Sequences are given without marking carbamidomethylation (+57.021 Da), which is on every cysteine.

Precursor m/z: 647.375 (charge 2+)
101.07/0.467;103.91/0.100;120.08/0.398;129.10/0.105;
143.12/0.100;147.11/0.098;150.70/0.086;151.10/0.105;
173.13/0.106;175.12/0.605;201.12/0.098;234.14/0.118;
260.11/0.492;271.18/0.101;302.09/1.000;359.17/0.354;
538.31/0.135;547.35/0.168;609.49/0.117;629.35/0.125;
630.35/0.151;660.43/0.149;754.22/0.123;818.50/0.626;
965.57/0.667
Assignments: 101.07 -> imm Q; 120.08 -> imm F; 129.10 -> y1-H2O; 147.11 -> y1; 173.13 -> a2; 201.12 -> b2; 234.14 -> y2; 538.31 -> y10-H2O++; 547.35 -> y5; 660.43 -> y6; 818.50 -> y8; 965.57 -> y9
Suggested sequence: LSQFSALSLLSK
Match confidence: 99%
Formula: C59H100N14O18
Calculated monoisotopic mass: 1292.7340 Da
Bonds covered: 7 of 11
Source protein: Nuclease (BSQ49_12165, A0A3Q8CAU0)
Position in protein: 130-141
Taxon: Liquorilactobacillus hordei
Precursor neutral mass: 1292.735 Da
Residues whose order the peaks leave open: L1-S2, S5-A6, S8-L10

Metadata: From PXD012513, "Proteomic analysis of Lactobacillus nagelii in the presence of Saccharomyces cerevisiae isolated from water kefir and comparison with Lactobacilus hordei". Recorded for this sample: organism: Liquorilactobacillus hordei; strain: TMW 1.1822; material: whole culture cells; treatment: none (single culture); time: 10 hour; medium: water kefir medium. The peptides come from proteins digested with trypsin. Note that the data were acquired on Q Exactive HF with HCD fragmentation.